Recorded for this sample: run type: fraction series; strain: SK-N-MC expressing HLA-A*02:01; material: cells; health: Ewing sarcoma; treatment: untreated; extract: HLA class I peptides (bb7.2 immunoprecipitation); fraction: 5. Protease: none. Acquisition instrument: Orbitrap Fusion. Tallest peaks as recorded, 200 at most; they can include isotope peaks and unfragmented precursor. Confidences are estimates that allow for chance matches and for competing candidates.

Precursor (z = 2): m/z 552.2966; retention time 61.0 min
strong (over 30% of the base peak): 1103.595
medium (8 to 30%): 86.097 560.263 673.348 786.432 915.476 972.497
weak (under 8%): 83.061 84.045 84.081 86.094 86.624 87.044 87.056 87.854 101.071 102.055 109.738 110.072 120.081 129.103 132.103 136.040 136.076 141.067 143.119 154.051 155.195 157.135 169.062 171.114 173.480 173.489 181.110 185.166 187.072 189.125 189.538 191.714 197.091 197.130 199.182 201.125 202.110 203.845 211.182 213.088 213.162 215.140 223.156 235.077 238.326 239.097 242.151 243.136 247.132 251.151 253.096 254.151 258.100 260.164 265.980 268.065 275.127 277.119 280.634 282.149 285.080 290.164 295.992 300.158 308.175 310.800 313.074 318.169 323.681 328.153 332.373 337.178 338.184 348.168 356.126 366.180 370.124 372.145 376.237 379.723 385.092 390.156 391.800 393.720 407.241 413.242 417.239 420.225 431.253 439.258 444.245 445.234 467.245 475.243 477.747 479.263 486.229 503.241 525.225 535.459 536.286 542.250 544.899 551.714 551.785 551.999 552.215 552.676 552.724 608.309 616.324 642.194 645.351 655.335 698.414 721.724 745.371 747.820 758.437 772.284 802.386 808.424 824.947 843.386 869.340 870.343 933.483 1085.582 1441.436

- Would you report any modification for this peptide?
  No, none to report.

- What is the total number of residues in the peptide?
  Number of residues: 10.

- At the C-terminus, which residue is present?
  L/I = leucine or isoleucine.

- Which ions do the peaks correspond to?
    132.10 y1
  189.13 y2
  318.17 y3
  431.25 y4
  933.48 y8
  467.25 y8²⁺
  171.11 b2
  308.18 b3
  445.23 b4
  560.26 b5
  280.63 b5²⁺
  673.35 b6
  337.18 b6²⁺
  786.43 b7
  393.72 b7²⁺
  915.48 b8
  972.50 b9
  300.16 y3-H2O
  413.24 y4-H2O
  290.16 b3-H2O
  542.25 b5-H2O
  655.34 b6-H2O
  477.75 b9-H2O²⁺
  143.12 a2
  417.24 a4
  645.35 a6
  758.44 a7
  1103.60 precursor
  169.06 int EG-H2O
  187.07 int EG
  215.14 int LE-CO
  223.16 int IH-CO
  243.14 int LE
  247.13 int HH-CO
  251.15 int IH
  253.10 int HD
  275.13 int HH
  366.18 int HDI
  390.16 int HHD
  479.26 int HDIL
  503.24 int IHHD
  84.05 E-H2O immonium
  86.10 L/I immonium
  102.06 E immonium
  110.07 H immonium

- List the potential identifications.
  GIHHDILEGL
How sure: near certain, 99%

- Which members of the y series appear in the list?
  y1, y2, y3, y4 and y8.

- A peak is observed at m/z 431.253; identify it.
  The peak at m/z 431.253 is the ion y4, which here means the last 4 residues (LEGL), charge 1+.